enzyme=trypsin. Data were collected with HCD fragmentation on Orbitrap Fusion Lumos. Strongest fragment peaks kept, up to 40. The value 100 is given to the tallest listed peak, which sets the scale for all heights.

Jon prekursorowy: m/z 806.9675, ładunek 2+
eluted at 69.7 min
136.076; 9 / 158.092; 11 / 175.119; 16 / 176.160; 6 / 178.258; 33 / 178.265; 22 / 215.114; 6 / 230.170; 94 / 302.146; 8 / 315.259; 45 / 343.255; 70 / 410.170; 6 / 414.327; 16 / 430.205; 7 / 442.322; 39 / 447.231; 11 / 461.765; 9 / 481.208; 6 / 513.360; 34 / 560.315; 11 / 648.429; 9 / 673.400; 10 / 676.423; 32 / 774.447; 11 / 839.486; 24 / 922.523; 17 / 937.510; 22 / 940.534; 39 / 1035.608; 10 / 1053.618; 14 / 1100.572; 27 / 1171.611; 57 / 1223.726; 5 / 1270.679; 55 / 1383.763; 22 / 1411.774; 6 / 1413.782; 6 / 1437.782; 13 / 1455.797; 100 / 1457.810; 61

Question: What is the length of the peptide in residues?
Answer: The peptide has 13 residues.

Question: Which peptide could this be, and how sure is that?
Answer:
* (tmt)-LVAYYTLIGASGR, 99%

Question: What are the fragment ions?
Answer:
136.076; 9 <immonium Y> / 158.092; 11 <y1-NH3> / 175.119; 16 <y1> / 176.160; 6 <?> / 178.258; 33 <?> / 178.265; 22 <?> / 215.114; 6 <y2-NH3> / 230.170; 94 <whole tag> / 302.146; 8 <y3-NH3> / 315.259; 45 <a1> / 343.255; 70 <b1> / 410.170; 6 <?> / 414.327; 16 <a2> / 430.205; 7 <y5-NH3> / 442.322; 39 <b2> / 447.231; 11 <y5> / 461.765; 9 <?> / 481.208; 6 <?> / 513.360; 34 <b3> / 560.315; 11 <y6> / 648.429; 9 <a4> / 673.400; 10 <y7> / 676.423; 32 <b4> / 774.447; 11 <y8> / 839.486; 24 <b5> / 922.523; 17 <b6-H2O> / 937.510; 22 <y9> / 940.534; 39 <b6> / 1035.608; 10 <b7-H2O> / 1053.618; 14 <b7> / 1100.572; 27 <y10> / 1171.611; 57 <y11> / 1223.726; 5 <b9> / 1270.679; 55 <y12> / 1383.763; 22 <?> / 1411.774; 6 <?> / 1413.782; 6 <?> / 1437.782; 13 <?> / 1455.797; 100 <?> / 1457.810; 61 <?>

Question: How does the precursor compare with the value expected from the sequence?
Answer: The calculated m/z is 806.9666, so the error is +1.1 ppm.